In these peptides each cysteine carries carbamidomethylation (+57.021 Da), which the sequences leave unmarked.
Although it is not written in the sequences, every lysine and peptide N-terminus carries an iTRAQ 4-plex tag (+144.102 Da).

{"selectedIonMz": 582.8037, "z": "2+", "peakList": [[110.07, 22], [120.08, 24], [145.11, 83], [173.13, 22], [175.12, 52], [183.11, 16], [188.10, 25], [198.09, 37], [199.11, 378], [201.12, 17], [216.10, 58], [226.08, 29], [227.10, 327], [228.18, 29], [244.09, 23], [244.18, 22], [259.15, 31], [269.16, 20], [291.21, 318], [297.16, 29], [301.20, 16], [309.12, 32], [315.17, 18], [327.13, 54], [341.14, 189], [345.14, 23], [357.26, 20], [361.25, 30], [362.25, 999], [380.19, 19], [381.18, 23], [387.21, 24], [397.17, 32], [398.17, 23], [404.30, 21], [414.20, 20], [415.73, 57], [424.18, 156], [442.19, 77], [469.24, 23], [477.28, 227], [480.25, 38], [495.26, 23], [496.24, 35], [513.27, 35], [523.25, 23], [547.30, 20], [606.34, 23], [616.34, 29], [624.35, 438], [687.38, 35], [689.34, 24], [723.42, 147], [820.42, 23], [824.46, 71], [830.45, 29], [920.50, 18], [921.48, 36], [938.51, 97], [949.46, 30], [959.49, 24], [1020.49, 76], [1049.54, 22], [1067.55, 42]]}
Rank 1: AECLAMLGR
Match confidence: 90%
Calculated monoisotopic mass: 1163.5913 Da
Mass error: +1.3 ppm
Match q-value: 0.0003
Source protein: DnaJ homolog subfamily C member 7 (Dnajc7, Q9QYI3)
Position in protein: 183-191
Measured neutral mass: 1163.593 Da
Identified fragments:
| m/z | ion |
|---|---|
| 175.12 | y1 |
| 547.30 | y5 |
| 820.42 | y7 |
| 949.46 | y8 |
| 689.34 | b5 |
| 145.11 | intact tag |

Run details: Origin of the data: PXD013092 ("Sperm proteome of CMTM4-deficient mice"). The sample derives from Mus musculus. Sample conditions: material: sperm; itraq mix: Cmtm4 knockout and wild type. The protease used was trypsin. Note that the instrument was Q Exactive.